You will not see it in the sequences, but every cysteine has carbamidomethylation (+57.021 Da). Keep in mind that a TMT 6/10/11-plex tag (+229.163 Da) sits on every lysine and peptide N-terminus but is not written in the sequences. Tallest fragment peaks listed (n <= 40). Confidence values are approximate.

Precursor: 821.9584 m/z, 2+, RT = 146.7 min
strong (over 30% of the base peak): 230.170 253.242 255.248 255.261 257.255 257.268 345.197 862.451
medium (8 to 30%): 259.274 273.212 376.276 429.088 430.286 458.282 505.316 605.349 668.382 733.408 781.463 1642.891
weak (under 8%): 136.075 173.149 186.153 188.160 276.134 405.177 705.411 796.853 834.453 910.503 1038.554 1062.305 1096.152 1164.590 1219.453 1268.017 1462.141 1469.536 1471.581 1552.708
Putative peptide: DIFQEIYEK
How sure: 0.99
Competing matches: none found
Modified residues: only the fixed ones
Calculated mass: 1641.9020 Da
Precursor mass error: +0.2 ppm
Matched intensity: 42%
Protein: Isocitrate dehydrogenase [NADP] (A0A3Q2C9H4)
Protein positions: 224-232
Order taken from the database: none
Marked peaks: {"345.197": "b1", "230.170": "cleaved tag", "862.451": "b5", "733.408": "b4", "458.282": "b2", "376.276": "y1", "430.286": "a2", "668.382": "y3", "605.349": "b3", "505.316": "y2", "781.463": "y4", "834.453": "a5", "910.503": "y5", "705.411": "a4", "405.177": "int. FQE", "136.075": "imm. Y"}

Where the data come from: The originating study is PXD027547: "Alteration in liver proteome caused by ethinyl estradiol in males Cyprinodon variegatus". Organism(s): Cyprinodon variegatus. Experimental condition: run type: fraction series; material: liver; sex: male; TMT mix: 5 ethinyl estradiol 100 ng/L pools and 5 solvent control (DMSO) pools; time: 7 days exposure. Digestion protease: trypsin. Note that the instrument was LTQ Orbitrap Elite.